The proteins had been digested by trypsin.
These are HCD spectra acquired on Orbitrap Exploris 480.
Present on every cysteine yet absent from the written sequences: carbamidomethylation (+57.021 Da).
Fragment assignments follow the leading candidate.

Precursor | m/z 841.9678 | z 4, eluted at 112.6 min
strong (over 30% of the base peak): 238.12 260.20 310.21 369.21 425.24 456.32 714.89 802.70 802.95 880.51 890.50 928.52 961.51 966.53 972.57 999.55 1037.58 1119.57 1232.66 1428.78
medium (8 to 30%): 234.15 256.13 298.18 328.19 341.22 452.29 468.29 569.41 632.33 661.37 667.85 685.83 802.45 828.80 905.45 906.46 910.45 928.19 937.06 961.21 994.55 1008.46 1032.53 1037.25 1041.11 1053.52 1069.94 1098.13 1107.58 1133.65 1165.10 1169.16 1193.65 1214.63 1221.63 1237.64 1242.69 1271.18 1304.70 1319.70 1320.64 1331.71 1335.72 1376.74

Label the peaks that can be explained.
[(260.20, "y2+"), (456.32, "y4+"), (569.41, "y5+"), (880.51, "y15++"), (937.06, "y16++"), (972.57, "y17++"), (1041.11, "y18++"), (1098.13, "y19++"), (1133.65, "y20++"), (1169.16, "y21++"), (1242.69, "y22++"), (828.80, "y22+++"), (890.50, "y24+++"), (928.19, "y25+++"), (966.53, "y26+++"), (999.55, "y27+++"), (1037.25, "y28+++"), (802.45, "y29++++"), (256.13, "b3+"), (369.21, "b4+"), (468.29, "b5+"), (341.22, "y6-NH3++"), (238.12, "b3-H2O+"), (298.18, "int SPL"), (310.21, "int PLV"), (328.19, "int LVD"), (425.24, "int PLVD"), (802.70, "y29++++ 13C"), (802.95, "y29++++ 13C2"), (928.52, "y25+++ 13C"), (1037.58, "y28+++ 13C")]

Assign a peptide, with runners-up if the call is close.
1) ASPLVDLGQFAANHALPELQRPNLNELPVLK (99%)